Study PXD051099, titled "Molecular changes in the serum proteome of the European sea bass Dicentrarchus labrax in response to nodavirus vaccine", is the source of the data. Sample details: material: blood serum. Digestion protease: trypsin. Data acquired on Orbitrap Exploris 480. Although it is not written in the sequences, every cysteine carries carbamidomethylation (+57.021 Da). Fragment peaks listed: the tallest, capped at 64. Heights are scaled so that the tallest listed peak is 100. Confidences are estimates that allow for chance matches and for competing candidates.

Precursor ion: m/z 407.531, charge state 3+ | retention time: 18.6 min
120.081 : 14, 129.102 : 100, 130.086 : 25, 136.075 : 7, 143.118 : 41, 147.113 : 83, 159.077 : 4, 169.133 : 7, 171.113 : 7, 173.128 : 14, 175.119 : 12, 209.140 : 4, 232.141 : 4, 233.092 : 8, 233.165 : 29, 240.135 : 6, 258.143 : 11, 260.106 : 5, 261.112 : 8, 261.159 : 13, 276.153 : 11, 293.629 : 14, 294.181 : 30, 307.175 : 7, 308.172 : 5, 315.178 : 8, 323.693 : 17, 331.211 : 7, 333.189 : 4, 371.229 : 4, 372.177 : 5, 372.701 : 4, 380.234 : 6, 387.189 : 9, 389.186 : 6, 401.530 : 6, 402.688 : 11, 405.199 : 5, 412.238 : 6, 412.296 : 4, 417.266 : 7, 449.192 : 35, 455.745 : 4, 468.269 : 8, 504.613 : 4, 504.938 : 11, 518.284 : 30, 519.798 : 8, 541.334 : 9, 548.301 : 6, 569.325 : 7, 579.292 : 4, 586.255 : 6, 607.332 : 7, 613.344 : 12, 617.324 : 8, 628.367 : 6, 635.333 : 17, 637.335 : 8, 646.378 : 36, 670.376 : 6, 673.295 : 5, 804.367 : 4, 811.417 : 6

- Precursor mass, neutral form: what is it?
  Computed: 1219.571 Da. Method: (m/z − 1.00728) × 3.

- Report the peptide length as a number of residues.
  A total of 10 residues.

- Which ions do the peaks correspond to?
  449.192 = y_4; 635.333 = b_5; 120.081 = immonium F; 293.629 = y_5^2; 175.119 = y_1; 617.324 = b_5-H2O; 586.255 = y_5; 401.530 = prec-H2O^3; 548.301 = b_4

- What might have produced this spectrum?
  RLFMSHGGCR
Estimated confidence: 0.99
Also possible: none in contention

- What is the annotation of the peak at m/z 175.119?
  The peak at m/z 175.119 is assigned to y_1, which represents the last residue (R), charge 1+.